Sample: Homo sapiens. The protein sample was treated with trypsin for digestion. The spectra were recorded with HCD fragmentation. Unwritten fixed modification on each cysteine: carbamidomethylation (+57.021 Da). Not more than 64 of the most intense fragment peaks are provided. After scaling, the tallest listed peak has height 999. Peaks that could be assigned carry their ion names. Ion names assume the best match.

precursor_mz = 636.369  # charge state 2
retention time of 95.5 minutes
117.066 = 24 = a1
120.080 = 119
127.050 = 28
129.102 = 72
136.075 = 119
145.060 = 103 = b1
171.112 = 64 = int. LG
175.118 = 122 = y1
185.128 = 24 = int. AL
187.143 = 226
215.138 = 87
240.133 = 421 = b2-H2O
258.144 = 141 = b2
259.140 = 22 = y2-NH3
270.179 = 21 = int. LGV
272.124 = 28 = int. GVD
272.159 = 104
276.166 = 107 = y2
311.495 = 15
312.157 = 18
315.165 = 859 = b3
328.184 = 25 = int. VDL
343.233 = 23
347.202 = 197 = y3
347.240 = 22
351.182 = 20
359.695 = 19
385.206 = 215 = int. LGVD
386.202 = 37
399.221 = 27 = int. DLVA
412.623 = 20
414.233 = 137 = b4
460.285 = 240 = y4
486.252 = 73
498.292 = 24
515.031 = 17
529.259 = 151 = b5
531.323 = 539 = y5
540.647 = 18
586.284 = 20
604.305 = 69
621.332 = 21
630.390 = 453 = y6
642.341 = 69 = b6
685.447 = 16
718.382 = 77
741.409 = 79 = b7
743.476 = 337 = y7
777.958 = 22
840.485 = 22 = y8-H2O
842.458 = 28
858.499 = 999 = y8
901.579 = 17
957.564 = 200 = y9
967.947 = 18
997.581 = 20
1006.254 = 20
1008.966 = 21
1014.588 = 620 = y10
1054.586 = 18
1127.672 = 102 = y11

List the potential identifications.
(carb)-TLGVDLVALATR
Confidence: 0.99

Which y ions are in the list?
y1, y2, y3, y4, y5, y6, y7, y8, y9, y10 and y11.

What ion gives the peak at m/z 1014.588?
m/z 1014.588: y10, the last 10 residues (GVDLVALATR), charge 1+.

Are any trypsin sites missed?
Zero.

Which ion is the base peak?
Assignment for m/z 858.499: y8, i.e. the last 8 residues (DLVALATR), charge 1+.